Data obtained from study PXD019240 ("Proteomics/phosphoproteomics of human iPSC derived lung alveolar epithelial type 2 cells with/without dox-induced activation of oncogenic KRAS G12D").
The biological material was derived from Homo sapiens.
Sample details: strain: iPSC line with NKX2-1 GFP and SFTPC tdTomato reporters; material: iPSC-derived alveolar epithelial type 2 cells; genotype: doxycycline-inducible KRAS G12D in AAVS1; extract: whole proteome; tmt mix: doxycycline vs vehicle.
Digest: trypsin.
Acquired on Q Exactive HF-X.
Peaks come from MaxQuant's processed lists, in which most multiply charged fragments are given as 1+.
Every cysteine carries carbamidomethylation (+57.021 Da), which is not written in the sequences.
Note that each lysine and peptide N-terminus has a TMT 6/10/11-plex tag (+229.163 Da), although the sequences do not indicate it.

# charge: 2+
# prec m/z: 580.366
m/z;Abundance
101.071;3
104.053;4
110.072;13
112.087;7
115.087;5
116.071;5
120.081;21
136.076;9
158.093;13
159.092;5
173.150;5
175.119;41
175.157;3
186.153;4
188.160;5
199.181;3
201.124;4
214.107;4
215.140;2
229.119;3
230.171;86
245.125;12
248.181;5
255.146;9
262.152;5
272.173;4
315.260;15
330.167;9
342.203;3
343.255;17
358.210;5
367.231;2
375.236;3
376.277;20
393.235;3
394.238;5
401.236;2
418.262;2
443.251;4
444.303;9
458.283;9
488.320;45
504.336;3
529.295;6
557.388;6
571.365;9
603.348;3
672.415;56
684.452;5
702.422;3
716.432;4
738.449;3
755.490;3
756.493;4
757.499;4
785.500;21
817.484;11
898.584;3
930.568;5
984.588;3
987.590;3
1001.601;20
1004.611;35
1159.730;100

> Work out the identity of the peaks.
m/z 175.119: y1
m/z 262.152: y2
m/z 375.236: y3
m/z 488.320: y4
m/z 603.348: y5
m/z 716.432: y6
m/z 817.484: y7
m/z 343.255: b1
m/z 444.303: b2
m/z 557.388: b3
m/z 672.415: b4
m/z 785.500: b5
m/z 898.584: b6
m/z 158.093: y1-NH3
m/z 245.125: y2-NH3
m/z 358.210: y3-NH3
m/z 315.260: a1
m/z 571.365: precursor-H2O(2+)
m/z 1159.730: precursor
m/z 330.167: internal TLD
m/z 342.203: internal LDL
m/z 443.251: internal TLDL
m/z 112.087: imm. R-NH3
m/z 230.171: intact tag

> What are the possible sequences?
ITLDLLSR
Estimated probability: 99%

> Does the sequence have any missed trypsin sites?
None.

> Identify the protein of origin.
AF4/FMR2 family member 1 (AFF1, P51825), residues 765 to 772.

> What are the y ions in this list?
y1, y2, y3, y4, y5, y6 and y7.